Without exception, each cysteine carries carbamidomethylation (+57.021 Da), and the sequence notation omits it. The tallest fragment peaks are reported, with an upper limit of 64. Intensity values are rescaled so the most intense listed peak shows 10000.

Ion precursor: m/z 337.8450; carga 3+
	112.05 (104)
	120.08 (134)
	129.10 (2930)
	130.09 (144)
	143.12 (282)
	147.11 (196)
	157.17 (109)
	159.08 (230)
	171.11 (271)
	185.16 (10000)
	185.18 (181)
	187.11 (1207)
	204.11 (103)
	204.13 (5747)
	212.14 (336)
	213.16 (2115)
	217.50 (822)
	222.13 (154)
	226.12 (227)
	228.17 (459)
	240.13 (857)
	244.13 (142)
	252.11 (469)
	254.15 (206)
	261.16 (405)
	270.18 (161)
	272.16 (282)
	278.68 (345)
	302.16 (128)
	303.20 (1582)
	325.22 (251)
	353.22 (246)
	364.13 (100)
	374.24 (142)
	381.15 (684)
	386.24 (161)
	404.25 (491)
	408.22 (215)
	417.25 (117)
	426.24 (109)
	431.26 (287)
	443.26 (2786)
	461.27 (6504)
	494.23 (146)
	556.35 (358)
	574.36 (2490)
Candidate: NHELSGLNK (fairly confident, 90%)
Chemical formula: C42H70N14O15
Calculated monoisotopic mass: 1010.5145 Da
Matched intensity: 12%
Cleavages seen: 7 of 8
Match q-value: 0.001
Taxon: Homo sapiens
Precursor neutral mass: 1010.513 Da
Order not fixed by the main ion series: N1-H2
Interpreted peaks:
- y1, 147.11
- y2, 261.16
- y3, 374.24
- y4, 431.26
- b2, 252.11
- b3, 381.15
- b4, 494.23
- y1-H2O, 129.10
- y1-NH3, 130.09
- y2-NH3, 244.13
- b3-NH3, 364.13

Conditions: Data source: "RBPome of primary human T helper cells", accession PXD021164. The sample was obtained from Homo sapiens. Sample conditions: material: CD4+ T helper cells (TH0 culture); treatment: UV crosslinking; extract: oligo-dT RNA interactome capture eluate, RNase treated. Protease for the digest: trypsin. Instrument used: Q Exactive HF. Fragmentation used: HCD.